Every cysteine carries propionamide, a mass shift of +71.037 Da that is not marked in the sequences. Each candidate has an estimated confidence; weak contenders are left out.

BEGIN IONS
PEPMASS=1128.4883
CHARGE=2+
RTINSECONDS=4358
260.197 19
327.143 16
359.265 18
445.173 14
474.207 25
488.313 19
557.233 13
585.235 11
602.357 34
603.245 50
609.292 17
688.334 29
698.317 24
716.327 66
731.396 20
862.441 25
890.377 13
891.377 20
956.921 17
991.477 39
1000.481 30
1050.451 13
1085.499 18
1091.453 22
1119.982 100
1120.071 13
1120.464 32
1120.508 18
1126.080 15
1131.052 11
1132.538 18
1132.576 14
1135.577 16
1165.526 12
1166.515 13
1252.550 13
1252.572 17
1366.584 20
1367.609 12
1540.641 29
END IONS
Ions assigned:
260.197 y2+ +LK
359.265 y3+ +V
488.313 y4+ +E
602.357 y5+ +N
731.396 y6+ +E
862.441 y7+ +M
991.477 y8+ +E
1165.526 y9+ +C
1252.550 y10+ +S
1366.584 y11+ +N
1540.641 y12+ +C
474.207 b4+
603.245 b5+ +E
716.327 b6+ +L
890.377 b7+ +C
1091.453 b9+ +NS
327.143 b3-H2O+
585.235 b5-H2O+
698.317 b6-H2O+
688.334 a6+
1119.982 precursor-NH3++
445.173 int. WEE
Proposed peptides:
1) GTWEELCNSCEMENEVLK - secure, 99%
PTMs: only the fixed ones | Mass error: +3.4 ppm | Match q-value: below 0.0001 | Protein: Fatty acid CoA ligase Acsl3 (ACSL3, O95573) | Position in protein: 643-660 | Organism: Homo sapiens

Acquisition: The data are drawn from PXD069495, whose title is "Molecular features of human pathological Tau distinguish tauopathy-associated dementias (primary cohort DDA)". The analysed material came from Homo sapiens. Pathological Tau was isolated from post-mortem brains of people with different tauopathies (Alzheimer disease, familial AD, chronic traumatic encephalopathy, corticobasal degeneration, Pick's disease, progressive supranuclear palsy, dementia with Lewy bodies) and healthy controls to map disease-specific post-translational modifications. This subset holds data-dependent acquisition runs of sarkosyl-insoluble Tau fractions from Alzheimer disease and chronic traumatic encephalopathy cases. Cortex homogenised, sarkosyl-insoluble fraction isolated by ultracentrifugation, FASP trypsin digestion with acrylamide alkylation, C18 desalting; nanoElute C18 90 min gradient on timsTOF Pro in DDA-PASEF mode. Experimental condition: material: cerebral cortex; clinical group: chronic traumatic encephalopathy; extract: sarkosyl-insoluble fraction. Digestion enzyme: trypsin. These spectra were measured on timsTOF Pro.